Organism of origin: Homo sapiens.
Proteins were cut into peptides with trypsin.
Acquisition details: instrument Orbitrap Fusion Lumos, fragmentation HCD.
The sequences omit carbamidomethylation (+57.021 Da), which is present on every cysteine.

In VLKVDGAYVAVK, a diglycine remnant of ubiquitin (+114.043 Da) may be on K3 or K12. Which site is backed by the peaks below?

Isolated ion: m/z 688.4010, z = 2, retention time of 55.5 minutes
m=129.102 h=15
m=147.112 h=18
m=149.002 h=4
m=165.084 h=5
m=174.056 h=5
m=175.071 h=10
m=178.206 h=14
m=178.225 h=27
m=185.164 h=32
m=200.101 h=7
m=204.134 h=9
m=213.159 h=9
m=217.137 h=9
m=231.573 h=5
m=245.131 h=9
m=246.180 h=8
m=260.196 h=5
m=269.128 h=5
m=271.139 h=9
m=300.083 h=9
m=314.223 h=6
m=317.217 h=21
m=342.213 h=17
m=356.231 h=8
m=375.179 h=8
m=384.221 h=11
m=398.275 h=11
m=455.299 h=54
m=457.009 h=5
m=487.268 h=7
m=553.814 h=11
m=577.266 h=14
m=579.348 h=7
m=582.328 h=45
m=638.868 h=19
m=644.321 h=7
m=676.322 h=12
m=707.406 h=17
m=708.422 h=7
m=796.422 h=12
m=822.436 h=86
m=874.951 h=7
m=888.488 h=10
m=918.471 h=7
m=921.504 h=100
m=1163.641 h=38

The fragment evidence, b3 at 455.299, y8 at 822.436 and y9 at 921.504, agrees with K3 but not with K12. Answer: K3 (VLK[+114.0429]VDGAYVAVK).

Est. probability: 99%
Ion assignments: y9 = 921.504; y8 = 822.436; b3 = 455.299; y10 2+ = 582.328; y10 = 1163.641; a2 = 185.164; y3 = 317.217; y11 2+ = 638.868; y1 = 147.112; int K[+114.0429]V = 342.213; y7 = 707.406; y1-H2O = 129.102; y4-H2O = 398.275; b2 = 213.159; y2 = 246.180; int LK[+114.0429] = 356.231; y5 = 579.348